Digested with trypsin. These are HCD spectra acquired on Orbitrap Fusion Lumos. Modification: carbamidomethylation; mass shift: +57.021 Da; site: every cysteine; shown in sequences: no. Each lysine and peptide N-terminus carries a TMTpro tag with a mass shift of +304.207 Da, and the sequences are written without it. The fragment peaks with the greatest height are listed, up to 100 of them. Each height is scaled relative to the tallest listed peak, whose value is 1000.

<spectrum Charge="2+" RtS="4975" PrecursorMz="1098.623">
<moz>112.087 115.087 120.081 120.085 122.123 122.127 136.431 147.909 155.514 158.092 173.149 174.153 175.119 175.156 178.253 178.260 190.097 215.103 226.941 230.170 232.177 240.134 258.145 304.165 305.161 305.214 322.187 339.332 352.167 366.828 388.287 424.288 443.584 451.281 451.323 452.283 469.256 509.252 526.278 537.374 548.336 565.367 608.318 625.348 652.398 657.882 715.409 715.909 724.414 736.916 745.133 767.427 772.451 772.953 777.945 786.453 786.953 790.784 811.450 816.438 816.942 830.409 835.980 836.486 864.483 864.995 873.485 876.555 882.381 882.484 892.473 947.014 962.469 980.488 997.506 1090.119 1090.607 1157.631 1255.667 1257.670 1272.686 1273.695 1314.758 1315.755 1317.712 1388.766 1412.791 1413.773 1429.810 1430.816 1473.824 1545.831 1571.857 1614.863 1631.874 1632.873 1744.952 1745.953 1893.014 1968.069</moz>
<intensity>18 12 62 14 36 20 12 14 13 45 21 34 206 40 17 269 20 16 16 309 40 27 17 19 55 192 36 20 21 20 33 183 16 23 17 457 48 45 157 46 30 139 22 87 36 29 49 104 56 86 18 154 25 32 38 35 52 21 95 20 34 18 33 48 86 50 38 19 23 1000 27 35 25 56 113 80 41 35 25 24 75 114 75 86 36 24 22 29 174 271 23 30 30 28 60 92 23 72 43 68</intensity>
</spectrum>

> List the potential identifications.
FISDKDASVVGFFR
Match probability: 99%

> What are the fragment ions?
y8 = 882.484 | b1 = 452.283 | y10 13C = 1430.816 | y1 = 175.119 | whole tag = 305.214 | a1 = 424.288 | y10 = 1429.810 | y4 = 526.278 | b4 = 767.427 | b2 = 565.367 | y9 = 997.506 | y7 = 811.450 | y12 13C = 1632.873 | y5 = 625.348 | b8 2+ = 736.916 | b6 13C = 1315.755 | b6 = 1314.758 | imm. F = 120.081 | y12 = 1631.874 | y6 = 724.414 | y9-NH3 = 980.488 | y2-NH3 = 305.161 | b9 2+ 13C = 786.953 | y10 2+ = 715.409 | b10 2+ 13C = 836.486 | y3 = 469.256 | a2 = 537.374 | y4-NH3 = 509.252 | y1-NH3 = 158.092 | y2 = 322.187 | b3 = 652.398 | b9 2+ = 786.453 | y12 2+ 13C = 816.942 | b10 2+ = 835.980 | int. DK = 548.336 | int. ASV-H2O = 240.134 | y13 = 1744.952 | y10-NH3 = 1412.791 | y5-NH3 = 608.318 | int. GFF = 352.167 | y12 2+ = 816.438 | int. VGF = 304.165 | imm. R-NH3 = 112.087 | int. ASV = 258.145

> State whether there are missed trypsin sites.
1, namely after K5.

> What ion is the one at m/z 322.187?
The peak at m/z 322.187 belongs to y2, i.e. the last 2 residues (FR), charge 1+.

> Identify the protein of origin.
Protein disulfide-isomerase A3 (Pdia3, P27773), residues 148 to 161.